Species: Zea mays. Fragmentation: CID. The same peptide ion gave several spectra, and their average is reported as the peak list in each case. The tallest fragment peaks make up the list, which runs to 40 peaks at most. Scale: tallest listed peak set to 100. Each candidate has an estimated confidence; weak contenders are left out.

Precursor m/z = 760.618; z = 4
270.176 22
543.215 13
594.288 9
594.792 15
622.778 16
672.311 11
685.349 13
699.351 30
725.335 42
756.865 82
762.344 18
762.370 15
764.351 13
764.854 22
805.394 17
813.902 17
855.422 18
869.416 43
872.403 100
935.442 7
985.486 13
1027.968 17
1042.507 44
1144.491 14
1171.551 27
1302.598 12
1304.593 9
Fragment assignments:
725.335,y6
872.403,y7 +F
985.486,y8 +I
1042.507,y9 +G
1171.551,y10 +E
1302.598,y11 +M
764.351,y13²⁺ +PQ
270.176,b3 +GLV
594.288,b12²⁺
699.351,b14²⁺ +PI
756.865,b15²⁺ +D
805.394,b16²⁺ +P
869.416,b17²⁺ +Q
1027.968,b20²⁺ +MEG
543.215,internal-PQMEG
764.854,y13²⁺ M+1
Peptide matches:
1) GLVVGLN[Deamidated]HHSGDPIDPQMEGIFDNYSVK, probability 0.90
Mods: deamidation on N7; Backbone bonds with an ion: 11 of 27